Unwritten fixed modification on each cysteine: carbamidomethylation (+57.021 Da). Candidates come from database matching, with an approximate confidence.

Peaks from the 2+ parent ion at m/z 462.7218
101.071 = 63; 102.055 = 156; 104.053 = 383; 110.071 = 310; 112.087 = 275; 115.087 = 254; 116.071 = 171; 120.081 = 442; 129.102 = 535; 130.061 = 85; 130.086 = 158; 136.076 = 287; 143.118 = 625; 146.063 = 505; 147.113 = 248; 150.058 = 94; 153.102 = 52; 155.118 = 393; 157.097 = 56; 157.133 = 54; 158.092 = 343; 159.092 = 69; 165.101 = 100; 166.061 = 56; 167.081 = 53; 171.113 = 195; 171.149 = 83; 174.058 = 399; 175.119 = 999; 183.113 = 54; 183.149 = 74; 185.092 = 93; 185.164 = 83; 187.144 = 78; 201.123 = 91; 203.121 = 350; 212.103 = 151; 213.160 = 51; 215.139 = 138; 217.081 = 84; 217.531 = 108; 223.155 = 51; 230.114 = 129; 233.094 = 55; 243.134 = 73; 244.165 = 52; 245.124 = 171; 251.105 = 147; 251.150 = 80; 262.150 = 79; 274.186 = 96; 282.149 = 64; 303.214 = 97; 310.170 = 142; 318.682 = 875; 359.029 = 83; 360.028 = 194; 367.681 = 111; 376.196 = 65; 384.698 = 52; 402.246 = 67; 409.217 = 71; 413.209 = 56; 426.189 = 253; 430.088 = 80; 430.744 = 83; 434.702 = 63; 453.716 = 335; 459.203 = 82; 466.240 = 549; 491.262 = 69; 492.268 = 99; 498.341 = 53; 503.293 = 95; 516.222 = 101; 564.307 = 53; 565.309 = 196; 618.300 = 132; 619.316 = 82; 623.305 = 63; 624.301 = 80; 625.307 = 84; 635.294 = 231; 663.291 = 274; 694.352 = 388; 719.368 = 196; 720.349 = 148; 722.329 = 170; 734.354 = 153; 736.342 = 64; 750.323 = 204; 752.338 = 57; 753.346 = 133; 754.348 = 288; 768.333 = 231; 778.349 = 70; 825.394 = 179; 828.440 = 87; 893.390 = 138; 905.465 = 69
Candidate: [+42.0106]-MADRFSR
Conf.: almost certain
Modifications: acetylation on the N-terminus; Calculated monoisotopic mass: 923.4283 Da; Precursor error: +0.8 ppm; Intensity explained: 31%; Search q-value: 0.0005; From protein: G patch domain-containing protein 8 (GPATCH8, Q9UKJ3); Location: 1-7; Protein's organism: Homo sapiens; Precursor neutral mass: 923.429 Da; Residues the ladder does not order: A2-R4
Assigned peaks:
Imm-M	104.053
Imm-R-NH3	112.087
Imm-F	120.081
a1	146.063
y1-NH3	158.092
b1	174.058
y1	175.119
y2-NH3	245.124
y2	262.150
y6-NH3++	367.681
y6++	376.196
y3	409.217
parent-H2O++	453.716
b4	516.222
a5	635.294
b5	663.291
a6	722.329
y6-NH3	734.354
b6	750.323
Another precursor seems to contribute: VMEYINR, 2+, precursor 462.73. Ions: y3 402.246, y4 565.309, y5 694.352, y6 825.394

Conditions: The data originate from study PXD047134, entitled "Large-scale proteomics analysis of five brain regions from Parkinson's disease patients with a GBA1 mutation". Sample origin: Homo sapiens. Sample conditions: material: brain tissue; clinical group: idiopathic Parkinson's disease. Enzyme: trypsin. Recorded with HCD fragmentation (instrument: Q Exactive HF).